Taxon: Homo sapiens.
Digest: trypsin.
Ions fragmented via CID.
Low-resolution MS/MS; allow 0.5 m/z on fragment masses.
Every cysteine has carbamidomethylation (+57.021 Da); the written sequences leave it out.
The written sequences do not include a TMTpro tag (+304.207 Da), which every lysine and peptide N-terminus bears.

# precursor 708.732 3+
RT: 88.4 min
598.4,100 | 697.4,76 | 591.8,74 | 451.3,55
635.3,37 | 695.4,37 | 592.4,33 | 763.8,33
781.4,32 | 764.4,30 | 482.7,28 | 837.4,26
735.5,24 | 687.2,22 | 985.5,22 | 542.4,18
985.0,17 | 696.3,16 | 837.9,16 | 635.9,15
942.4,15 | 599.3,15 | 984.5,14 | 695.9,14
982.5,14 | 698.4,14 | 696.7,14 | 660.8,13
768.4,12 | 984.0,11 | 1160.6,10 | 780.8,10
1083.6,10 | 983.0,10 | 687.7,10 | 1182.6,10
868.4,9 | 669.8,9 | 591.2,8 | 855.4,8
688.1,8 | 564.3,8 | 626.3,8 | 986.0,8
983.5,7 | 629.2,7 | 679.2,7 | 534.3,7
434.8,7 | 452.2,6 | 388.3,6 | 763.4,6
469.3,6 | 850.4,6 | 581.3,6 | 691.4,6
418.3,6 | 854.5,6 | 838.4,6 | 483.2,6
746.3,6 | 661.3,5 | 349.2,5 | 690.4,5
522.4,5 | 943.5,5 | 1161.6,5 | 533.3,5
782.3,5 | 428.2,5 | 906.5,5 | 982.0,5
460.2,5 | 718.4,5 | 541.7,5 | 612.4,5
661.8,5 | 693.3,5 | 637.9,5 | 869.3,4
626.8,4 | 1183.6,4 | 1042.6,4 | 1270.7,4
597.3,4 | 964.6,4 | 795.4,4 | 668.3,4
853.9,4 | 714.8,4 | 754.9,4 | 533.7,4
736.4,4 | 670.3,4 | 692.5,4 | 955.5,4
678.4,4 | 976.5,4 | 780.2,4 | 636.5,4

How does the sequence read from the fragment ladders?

The precursor has m/z 708.732 and charge 3+, which gives a neutral mass of 2123.174 Da.

Here is the y series, read from the C-terminus and starting from water plus a proton (19.018):
y1 451.3: +432.3 = K(+304.21)
y2 598.4: +147.1 = perhaps F, or M(+15.99)
y3 697.4: +99.0 = V
y4 768.4: +71.0 = A
y5 855.4: +87.0 = S
y6 942.4: +87.0 = S
Last y ion to whole peptide (MH+): 1181.8 = a gap that this step does not resolve

b ladder, read from the N-terminal end, beginning with a proton (1.007):
b1 418.3: +417.3 = L/I with the terminal +304.21
b2 581.3: +163.0 = Y
b3 668.3: +87.0 = S
b4 781.4: +113.1 = L/I
b5 868.4: +87.0 = S
b6 955.5: +87.1 = S
b7 1083.6: +128.1 = Q
b8 1182.6: +99.0 = V

Result: LYSLSSQVSSAV(147.1 Da)K, incomplete where a mass is shown. Any L could be I.

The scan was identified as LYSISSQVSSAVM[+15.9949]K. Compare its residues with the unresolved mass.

M[+15.9949] weighs 147.035, for the gap of 147.1.
The whole peptide comes to 2123.179 Da, against 2123.174 measured.

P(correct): 0.99
Identified fragments: 418.3: b1, 451.3: y1, 452.2: y1 13C, 542.4: b7++, 581.3: b2, 591.8: b8++, 598.4: y2, 599.3: y2 13C, 635.3: b9++, 668.3: b3, 697.4: y3, 698.4: y3 13C, 763.8: b12++, 768.4: y4, 781.4: b4, 782.3: b4 13C, 837.9: b13++, 853.9: y13++, 855.4: y5, 868.4: b5, 869.3: b5 13C, 942.4: y6, 943.5: y6 13C, 955.5: b6, 1083.6: b7, 1182.6: b8, 1183.6: b8 13C